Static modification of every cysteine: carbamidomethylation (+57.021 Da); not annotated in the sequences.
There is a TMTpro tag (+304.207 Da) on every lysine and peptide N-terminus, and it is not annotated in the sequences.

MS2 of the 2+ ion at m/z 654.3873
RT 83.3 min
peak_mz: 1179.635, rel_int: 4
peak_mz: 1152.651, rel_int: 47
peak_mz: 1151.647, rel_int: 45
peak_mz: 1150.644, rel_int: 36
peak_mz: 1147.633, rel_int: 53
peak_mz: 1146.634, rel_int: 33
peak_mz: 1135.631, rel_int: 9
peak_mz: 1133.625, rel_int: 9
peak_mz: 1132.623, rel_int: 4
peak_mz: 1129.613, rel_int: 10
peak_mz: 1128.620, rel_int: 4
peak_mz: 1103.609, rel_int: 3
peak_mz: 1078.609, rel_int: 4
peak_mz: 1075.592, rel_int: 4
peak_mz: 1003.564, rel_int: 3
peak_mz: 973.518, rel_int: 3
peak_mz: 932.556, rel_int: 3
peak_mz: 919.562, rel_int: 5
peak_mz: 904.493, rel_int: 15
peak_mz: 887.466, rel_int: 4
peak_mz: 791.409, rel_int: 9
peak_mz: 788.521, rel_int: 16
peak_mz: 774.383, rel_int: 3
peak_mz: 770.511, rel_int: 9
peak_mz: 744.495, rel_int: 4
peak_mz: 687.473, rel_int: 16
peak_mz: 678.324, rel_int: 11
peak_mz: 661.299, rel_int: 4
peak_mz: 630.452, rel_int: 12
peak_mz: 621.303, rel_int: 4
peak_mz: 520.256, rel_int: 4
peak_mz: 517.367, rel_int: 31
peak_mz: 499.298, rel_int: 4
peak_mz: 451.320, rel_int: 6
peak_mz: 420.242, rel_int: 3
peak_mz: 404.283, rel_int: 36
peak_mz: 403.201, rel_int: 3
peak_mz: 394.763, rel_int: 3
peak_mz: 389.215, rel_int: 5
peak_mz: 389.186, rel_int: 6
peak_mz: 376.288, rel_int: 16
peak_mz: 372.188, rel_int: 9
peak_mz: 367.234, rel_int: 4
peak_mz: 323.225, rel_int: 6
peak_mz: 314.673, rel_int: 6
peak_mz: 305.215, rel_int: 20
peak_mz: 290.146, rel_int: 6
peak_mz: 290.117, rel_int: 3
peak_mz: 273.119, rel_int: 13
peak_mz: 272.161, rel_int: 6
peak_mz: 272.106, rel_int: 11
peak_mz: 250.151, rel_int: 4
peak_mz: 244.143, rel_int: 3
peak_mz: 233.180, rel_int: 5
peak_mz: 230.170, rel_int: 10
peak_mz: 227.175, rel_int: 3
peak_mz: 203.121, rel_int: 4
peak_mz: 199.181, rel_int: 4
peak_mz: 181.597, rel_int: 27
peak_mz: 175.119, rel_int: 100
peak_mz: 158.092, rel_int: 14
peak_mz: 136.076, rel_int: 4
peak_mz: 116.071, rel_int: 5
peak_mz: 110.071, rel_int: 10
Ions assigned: 175.119 y1 | 290.146 y2 | 389.215 y3 | 520.256 y4 | 621.303 y5 | 678.324 y6 | 791.409 y7 | 904.493 y8 | 404.283 b1 | 517.367 b2 | 630.452 b3 | 687.473 b4 | 788.521 b5 | 919.562 b6 | 158.092 y1-17 | 273.119 y2-17 | 372.188 y3-17 | 661.299 y6-17 | 774.383 y7-17 | 887.466 y8-17 | 770.511 b5-18 | 376.288 a1 | 199.181 LI-28 internal | 227.175 LI internal | 272.106 GTM-18 internal | 272.161 IGT internal | 290.117 GTM internal | 389.186 GTMV internal | 403.201 IGTM internal | 305.215 whole tag
First choice: VLIGTMVDR 99%
Elemental formula: C51[13C]7H103N13[15N]2O16S | Precursor error: -0.2 ppm | Share of listed intensity explained: 51% | Bond coverage: 8 of 8 | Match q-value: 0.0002 | Organism: Mus musculus | Order not fixed by the main ion series: none

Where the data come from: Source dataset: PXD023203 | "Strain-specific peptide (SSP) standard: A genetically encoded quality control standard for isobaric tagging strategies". The sample was obtained from Mus musculus. Sample details: material: liver; mixed channels: liver from 8 mouse strains (129S1/SvImJ, A/J, C57BL/6J, CAST/EiJ, NOD/ShiLtJ, NZO/HlLtJ, PWK/PhJ, WSB/EiJ). Digestion was done with trypsin. Setup: Orbitrap Eclipse, HCD.